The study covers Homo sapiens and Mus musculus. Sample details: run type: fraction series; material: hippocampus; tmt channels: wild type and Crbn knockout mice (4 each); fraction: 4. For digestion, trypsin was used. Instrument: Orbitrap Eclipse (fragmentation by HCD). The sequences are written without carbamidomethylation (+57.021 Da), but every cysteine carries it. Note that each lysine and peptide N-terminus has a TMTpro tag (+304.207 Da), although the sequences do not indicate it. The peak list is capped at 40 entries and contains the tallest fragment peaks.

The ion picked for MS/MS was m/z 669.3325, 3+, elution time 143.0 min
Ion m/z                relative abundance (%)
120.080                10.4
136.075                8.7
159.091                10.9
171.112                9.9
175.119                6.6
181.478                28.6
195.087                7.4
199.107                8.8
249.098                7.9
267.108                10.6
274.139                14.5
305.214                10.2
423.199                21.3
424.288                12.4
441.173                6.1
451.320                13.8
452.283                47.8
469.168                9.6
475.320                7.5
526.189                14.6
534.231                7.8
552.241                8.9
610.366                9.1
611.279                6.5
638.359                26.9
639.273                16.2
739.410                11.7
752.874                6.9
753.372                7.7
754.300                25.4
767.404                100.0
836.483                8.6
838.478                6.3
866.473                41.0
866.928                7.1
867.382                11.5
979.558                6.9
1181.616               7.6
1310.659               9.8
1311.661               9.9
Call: FWEVISDEHGIDPTG
Probability: 99%
Runners-up: none in contention
Precursor mass error: +0.2 ppm
Share of listed intensity explained: 72%
Backbone bonds with an ion: 9 of 14
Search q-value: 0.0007
Neutral mass: 2004.976 Da
Order taken from the database: S6-D7, H9-G10, I11-D12, P13-G15
Explained peaks: y3 +PTG = 274.139 | b1 +F = 452.283 | b2 +W = 638.359 | b3 +E = 767.404 | b4 +V = 866.473 | b5 +I = 979.558 | b7 +SD = 1181.616 | b8 +E = 1310.659 | b10^2 +HG = 752.874 | b12^2 +ID = 866.928 | a1 = 424.288 | a2 = 610.366 | a3 = 739.410 | a4 = 838.478 | internal GI = 171.112 | internal HG = 195.087 | internal PT = 199.107 | internal EH-H2O = 249.098 | internal EH = 267.108 | internal HGID = 423.199 | internal SDEH = 469.168 | imm. F = 120.080 | imm. W = 159.091 | cleaved tag = 305.214 | b10^2+i = 753.372 | b8+i = 1311.661